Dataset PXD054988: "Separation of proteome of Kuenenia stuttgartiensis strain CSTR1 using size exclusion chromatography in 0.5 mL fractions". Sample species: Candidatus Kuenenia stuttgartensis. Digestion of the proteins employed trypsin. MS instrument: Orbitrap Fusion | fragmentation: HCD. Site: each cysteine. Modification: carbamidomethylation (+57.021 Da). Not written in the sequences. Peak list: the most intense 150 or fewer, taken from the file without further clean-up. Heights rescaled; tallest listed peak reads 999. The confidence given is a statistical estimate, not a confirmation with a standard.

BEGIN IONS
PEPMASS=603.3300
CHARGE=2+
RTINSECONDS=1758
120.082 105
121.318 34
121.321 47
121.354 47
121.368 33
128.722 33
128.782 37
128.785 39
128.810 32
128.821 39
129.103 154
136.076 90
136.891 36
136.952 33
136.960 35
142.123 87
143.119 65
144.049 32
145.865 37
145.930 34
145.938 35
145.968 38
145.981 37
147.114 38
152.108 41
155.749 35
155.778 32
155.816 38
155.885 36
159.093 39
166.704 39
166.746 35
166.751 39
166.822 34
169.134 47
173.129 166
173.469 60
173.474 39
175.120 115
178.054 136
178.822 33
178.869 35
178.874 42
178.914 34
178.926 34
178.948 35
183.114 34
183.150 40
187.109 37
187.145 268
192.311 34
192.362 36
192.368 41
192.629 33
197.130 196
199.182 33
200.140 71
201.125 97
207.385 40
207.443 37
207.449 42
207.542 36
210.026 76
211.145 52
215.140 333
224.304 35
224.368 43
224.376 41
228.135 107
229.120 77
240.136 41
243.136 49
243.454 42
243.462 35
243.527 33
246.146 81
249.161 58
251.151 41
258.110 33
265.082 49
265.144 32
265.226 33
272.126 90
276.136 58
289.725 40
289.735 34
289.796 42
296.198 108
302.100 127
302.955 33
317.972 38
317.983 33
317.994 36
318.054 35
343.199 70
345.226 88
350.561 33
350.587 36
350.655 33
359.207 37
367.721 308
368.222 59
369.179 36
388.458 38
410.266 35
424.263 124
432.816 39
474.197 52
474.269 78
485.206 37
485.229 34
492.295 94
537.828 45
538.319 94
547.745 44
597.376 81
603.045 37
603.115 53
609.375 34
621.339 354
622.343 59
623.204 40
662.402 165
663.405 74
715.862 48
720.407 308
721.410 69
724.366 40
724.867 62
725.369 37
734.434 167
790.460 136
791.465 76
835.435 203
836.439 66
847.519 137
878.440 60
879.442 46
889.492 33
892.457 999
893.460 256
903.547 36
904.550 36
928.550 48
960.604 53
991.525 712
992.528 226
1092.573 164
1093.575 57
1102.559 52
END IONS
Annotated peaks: 175.120 [y1 +R] | 345.226 [y3 +AV] | 474.269 [y4 +E] | 621.339 [y5 +F] | 720.407 [y6 +V] | 835.435 [y7 +D] | 892.457 [y8 +G] | 991.525 [y9 +V] | 1092.573 [y10 +T] | 215.140 [b2 +LT] | 197.130 [b2-H2O] | 296.198 [b3-H2O] | 187.145 [a2] | 173.129 [internal TV-CO] | 183.114 [internal TV-H2O] | 201.125 [internal TV] | 272.126 [internal VGD] | 120.082 [immonium F] | 622.343 [y5+i] | 721.410 [y6+i] | 836.439 [y7+i] | 893.460 [y8+i] | 992.528 [y9+i] | 1093.575 [y10+i]
Leading candidate: LTVGDVFEAVR (confidence 99%)
Mods: none | Chemical formula: C54H88N14O17 | Explained intensity: 44% | Bond coverage: 9 of 10 | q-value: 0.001 | Organism: Kuenenia stuttgartiensis | Order not shown by the fragments: A9-V10